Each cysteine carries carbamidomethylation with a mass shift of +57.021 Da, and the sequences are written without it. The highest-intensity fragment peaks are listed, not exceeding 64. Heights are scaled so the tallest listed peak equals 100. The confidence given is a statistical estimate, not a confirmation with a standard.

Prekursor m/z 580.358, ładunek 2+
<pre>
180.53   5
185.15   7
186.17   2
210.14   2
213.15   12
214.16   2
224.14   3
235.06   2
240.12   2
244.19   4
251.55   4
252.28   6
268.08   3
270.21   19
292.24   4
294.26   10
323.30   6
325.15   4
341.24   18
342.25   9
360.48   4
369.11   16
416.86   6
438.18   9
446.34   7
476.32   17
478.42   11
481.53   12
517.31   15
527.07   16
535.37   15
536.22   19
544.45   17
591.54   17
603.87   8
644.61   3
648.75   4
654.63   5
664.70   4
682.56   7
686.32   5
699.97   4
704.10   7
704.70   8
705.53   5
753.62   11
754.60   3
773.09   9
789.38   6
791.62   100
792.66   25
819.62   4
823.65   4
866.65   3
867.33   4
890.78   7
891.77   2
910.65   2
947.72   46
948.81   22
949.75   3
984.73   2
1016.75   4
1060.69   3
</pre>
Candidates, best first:
  [Delta:H(2)C(2)]-VSGVSLLALFK [favoured, 80%]
Observed mass: 1158.701 Da
Peak identities:
<pre>
180.53   5 [?]
185.15   7 [a2]
186.17   2 [?]
210.14   2 [?]
213.15   12 [b2]
214.16   2 [?]
224.14   3 [?]
235.06   2 [?]
240.12   2 [?]
244.19   4 [?]
251.55   4 [?]
252.28   6 [b3-H2O]
268.08   3 [?]
270.21   19 [b3]
292.24   4 [?]
294.26   10 [y2]
323.30   6 [?]
325.15   4 [?]
341.24   18 [a4]
342.25   9 [?]
360.48   4 [?]
369.11   16 [b4]
416.86   6 [?]
438.18   9 [?]
446.34   7 [?]
476.32   17 [?]
478.42   11 [y4]
481.53   12 [?]
517.31   15 [?]
527.07   16 [?]
535.37   15 [?]
536.22   19 [?]
544.45   17 [?]
591.54   17 [y5]
603.87   8 [?]
644.61   3 [?]
648.75   4 [?]
654.63   5 [?]
664.70   4 [?]
682.56   7 [b7]
686.32   5 [?]
699.97   4 [?]
704.10   7 [?]
704.70   8 [y6]
705.53   5 [?]
753.62   11 [b8]
754.60   3 [b8 13C]
773.09   9 [?]
789.38   6 [?]
791.62   100 [y7]
792.66   25 [y7 13C]
819.62   4 [?]
823.65   4 [?]
866.65   3 [b9]
867.33   4 [?]
890.78   7 [y8]
891.77   2 [y8 13C]
910.65   2 [?]
947.72   46 [y9]
948.81   22 [y9 13C]
949.75   3 [?]
984.73   2 [?]
1016.75   4 [y10-H2O]
1060.69   3 [?]
</pre>

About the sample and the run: Biological source: Arabidopsis thaliana. Digestion was done with trypsin. Instrument | LTQ Orbitrap Velos. MS2 resolution: low (0.5 m/z tolerance).